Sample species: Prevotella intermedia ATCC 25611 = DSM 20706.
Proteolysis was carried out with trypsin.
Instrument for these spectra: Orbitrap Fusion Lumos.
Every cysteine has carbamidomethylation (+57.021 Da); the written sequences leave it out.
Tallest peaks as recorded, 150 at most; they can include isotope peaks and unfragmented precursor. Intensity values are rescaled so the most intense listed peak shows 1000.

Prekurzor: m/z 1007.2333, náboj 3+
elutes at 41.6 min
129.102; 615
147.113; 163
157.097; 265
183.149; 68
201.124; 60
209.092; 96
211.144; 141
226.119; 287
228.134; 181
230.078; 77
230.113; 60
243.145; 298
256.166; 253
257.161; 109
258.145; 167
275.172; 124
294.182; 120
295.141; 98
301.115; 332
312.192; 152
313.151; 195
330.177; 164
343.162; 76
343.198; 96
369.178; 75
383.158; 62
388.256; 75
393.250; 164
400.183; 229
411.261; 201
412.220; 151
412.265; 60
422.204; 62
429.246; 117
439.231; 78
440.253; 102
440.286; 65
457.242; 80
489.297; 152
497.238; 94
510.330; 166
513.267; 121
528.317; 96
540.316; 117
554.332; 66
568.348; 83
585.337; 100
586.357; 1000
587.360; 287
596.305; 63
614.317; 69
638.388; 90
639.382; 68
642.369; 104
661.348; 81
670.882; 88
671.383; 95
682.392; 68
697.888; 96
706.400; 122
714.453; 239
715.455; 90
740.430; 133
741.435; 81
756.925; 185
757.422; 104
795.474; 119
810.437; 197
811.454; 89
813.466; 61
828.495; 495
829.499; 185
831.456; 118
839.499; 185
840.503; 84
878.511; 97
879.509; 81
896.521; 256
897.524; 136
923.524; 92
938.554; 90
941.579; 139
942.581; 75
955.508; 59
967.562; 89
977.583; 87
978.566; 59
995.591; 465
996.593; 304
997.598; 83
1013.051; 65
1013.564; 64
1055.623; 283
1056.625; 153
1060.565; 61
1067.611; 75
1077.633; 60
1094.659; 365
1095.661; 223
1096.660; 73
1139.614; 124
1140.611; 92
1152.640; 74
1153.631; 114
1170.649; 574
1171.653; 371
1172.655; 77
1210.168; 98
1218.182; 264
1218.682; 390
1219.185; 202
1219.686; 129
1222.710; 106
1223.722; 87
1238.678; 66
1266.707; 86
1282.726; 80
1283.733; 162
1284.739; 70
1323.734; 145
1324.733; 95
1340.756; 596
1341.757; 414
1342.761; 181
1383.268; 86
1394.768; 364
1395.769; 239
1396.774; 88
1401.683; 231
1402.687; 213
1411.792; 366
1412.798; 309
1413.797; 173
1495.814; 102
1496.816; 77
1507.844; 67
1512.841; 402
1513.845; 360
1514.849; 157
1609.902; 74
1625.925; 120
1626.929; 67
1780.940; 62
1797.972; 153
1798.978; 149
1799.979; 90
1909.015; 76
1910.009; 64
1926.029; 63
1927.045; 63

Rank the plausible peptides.
GVVSNKPLTVVQGDITAGIDNINKPTLQK [99%]

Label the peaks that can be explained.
{"586.357": "y5", "129.102": "a2", "1340.756": "y12", "1170.649": "y10", "828.495": "y7", "995.591": "b10", "1341.757": "y12 iso1", "1512.841": "y14", "1218.682": "y23(2+) iso1", "1171.653": "y10 iso1", "1411.792": "y13", "1094.659": "b11", "1394.768": "b14", "1513.845": "y14 iso1", "301.115": "internal QGD", "1412.798": "y13 iso1", "996.593": "b10 iso1", "243.145": "internal NK", "587.360": "y5 iso1", "1055.623": "y9", "157.097": "b2", "1218.182": "y23(2+)", "896.521": "b9", "256.166": "b3", "714.453": "y6", "1395.769": "b14 iso1", "400.183": "internal VQGD", "1095.661": "b11 iso1", "1219.185": "y23(2+) iso2", "411.261": "internal PLTV", "829.499": "y7 iso1", "756.925": "y14(2+)", "228.134": "internal VQ", "1342.761": "y12 iso2", "1413.797": "y13 iso2", "258.145": "y2-NH3", "510.330": "internal PLTVV", "330.177": "internal SNK", "147.113": "y1", "1283.733": "y11", "1514.849": "y14 iso2", "1797.972": "y17", "1056.625": "y9 iso1", "312.192": "internal PLT", "1798.978": "y17 iso1", "1323.734": "y12-NH3", "211.144": "internal PL", "941.579": "y8", "897.524": "b9 iso1", "1219.686": "y23(2+) iso3", "275.172": "y2", "706.400": "y13(2+)", "294.182": "internal PLT-H2O", "1625.925": "y15", "795.474": "b8", "429.246": "a5", "1153.631": "b23(2+)", "257.161": "y2-H2O", "1222.710": "b12", "757.422": "y14(2+) iso1", "642.369": "y11(2+)", "1495.814": "y14-NH3", "440.253": "b9-NH3(2+)", "585.337": "b6", "878.511": "b9-H2O", "528.317": "y9(2+)", "343.198": "b4", "697.888": "b14(2+)", "671.383": "y12(2+) iso1", "1324.733": "y12-NH3 iso1", "638.388": "internal PLTVVQ", "715.455": "y6 iso1", "1799.979": "y17 iso2", "1396.774": "b14 iso2", "670.882": "y12(2+)", "1223.722": "b12 iso1", "977.583": "b10-H2O", "1266.707": "y11-NH3", "568.348": "y5-H2O", "997.598": "b10 iso2", "879.509": "b9-H2O iso1", "457.242": "b5", "439.231": "b5-H2O", "1172.655": "y10 iso2", "1496.816": "y14-NH3 iso1", "230.078": "internal DN", "343.162": "internal IDN", "1909.015": "y18-NH3", "388.256": "y3", "942.581": "y8 iso1", "1152.640": "y10-H2O", "1096.660": "b11 iso2", "1284.739": "y11 iso1", "682.392": "b7", "183.149": "internal PL-CO", "1507.844": "b15", "1626.929": "y15 iso1", "1013.051": "y19(2+)", "440.286": "internal KPLT", "1910.009": "y18-NH3 iso1", "1926.029": "y18", "1927.045": "y18 iso1", "1780.940": "y17-NH3", "813.466": "y15(2+)", "1077.633": "b11-NH3", "230.113": "internal TAG", "201.124": "internal TV", "412.265": "internal PLTV iso1", "978.566": "b10-NH3"}

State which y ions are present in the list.
y1, y2, y3, y5, y6, y7, y8, y9, y10, y11, y12, y13, y14, y15, y17, y18, y19 and y23.

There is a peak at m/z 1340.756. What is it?
m/z 1340.756 corresponds to y12, i.e. the last 12 residues (GIDNINKPTLQK), charge 1+.

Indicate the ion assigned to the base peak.
The identity of the m/z 586.357 peak is y5: the last 5 residues (PTLQK), charge 1+.